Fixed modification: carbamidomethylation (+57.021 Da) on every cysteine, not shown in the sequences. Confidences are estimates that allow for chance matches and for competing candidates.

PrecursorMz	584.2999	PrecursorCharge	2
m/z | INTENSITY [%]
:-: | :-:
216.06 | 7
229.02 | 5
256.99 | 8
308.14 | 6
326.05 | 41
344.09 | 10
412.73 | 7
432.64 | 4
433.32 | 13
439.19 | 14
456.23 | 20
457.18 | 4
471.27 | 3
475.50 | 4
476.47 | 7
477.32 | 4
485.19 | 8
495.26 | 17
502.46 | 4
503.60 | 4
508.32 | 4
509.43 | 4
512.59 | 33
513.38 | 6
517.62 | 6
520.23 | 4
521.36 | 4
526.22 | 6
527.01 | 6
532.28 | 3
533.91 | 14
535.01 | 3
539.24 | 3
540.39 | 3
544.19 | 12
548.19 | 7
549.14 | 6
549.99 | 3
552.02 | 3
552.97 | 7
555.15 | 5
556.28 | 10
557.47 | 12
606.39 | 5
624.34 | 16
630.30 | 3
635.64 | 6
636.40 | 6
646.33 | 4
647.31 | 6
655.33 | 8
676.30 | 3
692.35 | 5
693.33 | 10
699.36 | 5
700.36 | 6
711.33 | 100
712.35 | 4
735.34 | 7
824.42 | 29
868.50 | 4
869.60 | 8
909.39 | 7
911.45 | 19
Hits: {"[+27.9949]-DISLSEYKGK": "highly likely, 90%"}
Elemental formula: C51H82N12O19; Mass error: +2.8 ppm; Explained intensity: 58%; Backbone bonds with an ion: 6 of 9; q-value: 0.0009; Measured neutral mass: 1166.585 Da; Residues whose order the peaks leave open: Y7-K10
Fragment matches: 229.02 [a2+], 256.99 [b2+], 326.05 [b3-H2O+], 344.09 [b3+], 439.19 [b4-H2O+], 456.23 [y8++], 495.26 [y4+], 512.59 [y9++], 526.22 [b5-H2O+], 544.19 [b5+], 606.39 [y5-H2O+], 624.34 [y5+], 655.33 [b6-H2O+], 693.33 [y6-H2O+], 711.33 [y6+], 712.35 [y6+ isotope], 824.42 [y7+], 911.45 [y8+]

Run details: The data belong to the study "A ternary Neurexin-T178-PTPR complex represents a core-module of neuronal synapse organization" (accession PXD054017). The study's record names Mus musculus and Rattus norvegicus. Sample conditions: material: brain membrane fraction; treatment: affinity purification with anti-NRX1-3; method: Orbitrap Elite, CID top10. The digestion used trypsin. The method of fragmentation was CID. Fragments were measured at unit resolution, so match them within 0.5 m/z.